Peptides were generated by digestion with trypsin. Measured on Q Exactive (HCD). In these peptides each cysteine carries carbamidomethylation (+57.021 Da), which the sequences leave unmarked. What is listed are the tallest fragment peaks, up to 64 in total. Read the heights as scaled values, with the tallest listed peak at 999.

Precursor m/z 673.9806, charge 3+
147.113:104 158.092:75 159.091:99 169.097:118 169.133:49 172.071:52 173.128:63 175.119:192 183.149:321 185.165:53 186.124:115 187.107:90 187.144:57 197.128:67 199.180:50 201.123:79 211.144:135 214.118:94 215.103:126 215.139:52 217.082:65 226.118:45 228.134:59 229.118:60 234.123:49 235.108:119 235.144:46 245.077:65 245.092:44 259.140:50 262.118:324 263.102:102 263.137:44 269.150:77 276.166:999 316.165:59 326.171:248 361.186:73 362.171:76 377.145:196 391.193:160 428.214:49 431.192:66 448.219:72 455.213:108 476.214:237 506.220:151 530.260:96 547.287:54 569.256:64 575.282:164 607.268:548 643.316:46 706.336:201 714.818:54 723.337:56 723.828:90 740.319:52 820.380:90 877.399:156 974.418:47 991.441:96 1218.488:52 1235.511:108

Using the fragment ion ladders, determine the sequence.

The precursor ion at m/z 673.9806 carries charge 3+, so its neutral mass is 2018.920 Da.

y series, reading in from the C-terminus, initial value water plus a proton (19.018):
y1 175.119: +156.101 = R
y2 276.166: +101.047 = T
y3 391.193: +115.027 = D
y4 506.220: +115.027 = D
y5 607.268: +101.048 = T
y6 706.336: +99.068 = V
y7 820.380: +114.044 = N
y8 877.399: +57.019 = G
y9 991.441: +114.042 = N
y11 1235.511: +244.070 = possibly D + E, or M(+15.99) + P
Intact peptide (MH+) less the final y ion: 784.42 = a gap of unknown composition

b ions, from the N-terminus, starting at a proton (1.007):
b2 215.103: +214.096 = possibly D + V
b3 362.171: +147.068 = F
b4 476.214: +114.043 = N
b5 575.282: +99.068 = V

Between the cleavages of b 575.282 and y 1235.511, by the precursor mass: 210.14 = possibly L/I + P

These singly charged ions give only part of the sequence: {214.096}FNV{210.14}{244.070}NGNVTDDTR.

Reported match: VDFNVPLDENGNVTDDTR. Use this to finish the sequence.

VD accounts for the 214.096 gap (calc. 214.095).
PL accounts for the 210.14 gap (calc. 210.137).
DE accounts for the 244.070 gap (calc. 244.070).
Whole peptide: calculated 2018.918 Da, measured 2018.920.

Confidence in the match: 99%
Fragment annotation: 175.119 -> y1+ | 276.166 -> y2+ | 391.193 -> y3+ | 506.220 -> y4+ | 607.268 -> y5+ | 706.336 -> y6+ | 820.380 -> y7+ | 877.399 -> y8+ | 991.441 -> y9+ | 1235.511 -> y11+ | 215.103 -> b2+ | 362.171 -> b3+ | 476.214 -> b4+ | 575.282 -> b5+ | 158.092 -> y1-NH3+ | 259.140 -> y2-NH3+ | 974.418 -> y9-NH3+ | 1218.488 -> y11-NH3+ | 714.818 -> y13-NH3++ | 187.107 -> a2+ | 448.219 -> a4+ | 547.287 -> a5+ | 169.133 -> internal VP-CO | 172.071 -> internal NG | 173.128 -> internal VT-CO | 183.149 -> internal PL-CO | 186.124 -> internal NV-CO | 197.128 -> internal VP | 201.123 -> internal VT | 211.144 -> internal PL | 214.118 -> internal NV | 217.082 -> internal TD | 229.118 -> internal LD | 234.123 -> internal FN-CO | 235.108 -> internal DF-CO | 245.077 -> internal DE | 262.118 -> internal FN | 263.102 -> internal DF | 326.171 -> internal PLD | 361.186 -> internal FNV | 377.145 -> internal DFN | 455.213 -> internal PLDE | 569.256 -> internal PLDEN